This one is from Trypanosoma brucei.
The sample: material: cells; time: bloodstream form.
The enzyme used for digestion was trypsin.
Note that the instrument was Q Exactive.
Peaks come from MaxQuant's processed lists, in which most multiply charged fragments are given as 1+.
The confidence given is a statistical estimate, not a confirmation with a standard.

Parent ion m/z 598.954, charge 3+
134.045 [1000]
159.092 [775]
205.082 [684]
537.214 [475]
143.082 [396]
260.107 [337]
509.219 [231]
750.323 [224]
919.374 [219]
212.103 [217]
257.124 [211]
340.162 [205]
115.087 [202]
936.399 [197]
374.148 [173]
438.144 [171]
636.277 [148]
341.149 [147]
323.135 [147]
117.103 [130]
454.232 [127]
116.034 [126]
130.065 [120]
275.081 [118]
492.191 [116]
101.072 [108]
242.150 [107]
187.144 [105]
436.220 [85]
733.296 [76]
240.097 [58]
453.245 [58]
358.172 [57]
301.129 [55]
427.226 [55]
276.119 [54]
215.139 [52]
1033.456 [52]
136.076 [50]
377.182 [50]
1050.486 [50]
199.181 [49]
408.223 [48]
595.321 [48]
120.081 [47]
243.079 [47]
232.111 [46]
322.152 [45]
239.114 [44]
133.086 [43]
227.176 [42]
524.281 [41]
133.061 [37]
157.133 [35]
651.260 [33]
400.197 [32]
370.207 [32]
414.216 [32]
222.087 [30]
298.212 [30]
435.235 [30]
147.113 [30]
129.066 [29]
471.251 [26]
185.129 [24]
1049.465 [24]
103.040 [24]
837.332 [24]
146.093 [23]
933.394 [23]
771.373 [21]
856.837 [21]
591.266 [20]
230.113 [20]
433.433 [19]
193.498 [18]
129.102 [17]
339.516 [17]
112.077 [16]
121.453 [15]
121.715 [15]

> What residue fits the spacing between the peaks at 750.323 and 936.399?
Between the peaks lies a gap of 186.076, matching tryptophan (W), for which the residue mass is 186.079.

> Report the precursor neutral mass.
A neutral mass of 1793.840 Da follows from (m/z − 1.00728) × 3.

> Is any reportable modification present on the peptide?
Yes; carbamidomethylation on C2 and deamidation on N15.

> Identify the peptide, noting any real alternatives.
VC(cam)NYVNWIQQTIAAN(deam) (prob. 0.99)

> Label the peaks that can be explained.
y1+ 134.05, y2+ 205.08, y3+ 276.12, b2+ 260.11, b3+ 374.15, b4+ 537.21, b5+ 636.28, b6+ 750.32, b7+ 936.40, y1-H2O+ 116.03, b6-NH3+ 733.30, b7-NH3+ 919.37, a2+ 232.11, a4+ 509.22, int(AA-CO) 115.09, int(AA) 143.08, int(IA-CO) 157.13, int(IA) 185.13, int(TI-CO) 187.14, int(QT-H2O) 212.10, int(TI) 215.14, int(QT) 230.11, int(IQ) 242.15, int(QQ) 257.12, int(C(cam)N) 275.08, int(NW) 301.13, int(QQT-H2O) 340.16, int(QQT) 358.17, int(IQQ) 370.21, int(NYV) 377.18, int(VNW) 400.20, int(NWI) 414.22, int(C(cam)NY) 438.14, Q immonium 101.07, Y immonium 136.08, W immonium 159.09

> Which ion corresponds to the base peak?
You are looking at y1+ at m/z 134.045, which corresponds to the last residue (N), charge 1+.

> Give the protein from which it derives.
Trypsin (P00761, Sus scrofa), residues 217 to 231.

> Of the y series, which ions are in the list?
y1, y2 and y3.

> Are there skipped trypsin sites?
No, none.